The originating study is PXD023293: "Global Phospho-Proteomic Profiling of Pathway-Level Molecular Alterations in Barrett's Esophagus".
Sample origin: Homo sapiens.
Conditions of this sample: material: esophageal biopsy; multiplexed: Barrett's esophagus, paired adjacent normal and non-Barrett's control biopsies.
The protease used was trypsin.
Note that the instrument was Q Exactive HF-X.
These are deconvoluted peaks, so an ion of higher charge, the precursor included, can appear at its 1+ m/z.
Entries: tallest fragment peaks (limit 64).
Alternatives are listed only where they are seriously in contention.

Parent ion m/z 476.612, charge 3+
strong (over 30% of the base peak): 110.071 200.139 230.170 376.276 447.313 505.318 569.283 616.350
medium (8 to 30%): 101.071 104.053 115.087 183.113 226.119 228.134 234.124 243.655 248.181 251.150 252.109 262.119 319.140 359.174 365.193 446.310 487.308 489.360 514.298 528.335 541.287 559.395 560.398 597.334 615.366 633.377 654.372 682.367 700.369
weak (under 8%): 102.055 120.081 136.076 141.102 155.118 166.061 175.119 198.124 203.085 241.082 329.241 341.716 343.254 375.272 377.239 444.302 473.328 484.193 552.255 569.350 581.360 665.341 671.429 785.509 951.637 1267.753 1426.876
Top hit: IHNFGLIQEK[+229.1629]
Est. probability: 99%
Modified residues: a TMT 6/10/11-plex tag on K10
Molecular formula: C63[13C]4H107N16[15N]O17
Monoisotopic mass: 1426.8135 Da
Matched intensity: 56%
Backbone bonds with an ion: 7 of 9
Taxon: Homo sapiens
Measured neutral mass: 1426.814 Da
Peak assignments: {"101.07": "immonium Q", "102.06": "immonium E", "110.07": "immonium H", "120.08": "immonium F", "230.17": "tag ion", "234.12": "int. NF-CO", "251.15": "b2", "252.11": "int. HN", "262.12": "int. NF", "319.14": "int. NFG", "365.19": "b3", "376.28": "y1", "487.31": "y2-H2O", "505.32": "y2", "541.29": "a5", "552.26": "b5-NH3", "569.28": "b5", "615.37": "y3-H2O", "616.35": "y3-NH3", "633.38": "y3", "654.37": "a6", "665.34": "b6-NH3", "682.37": "b6"}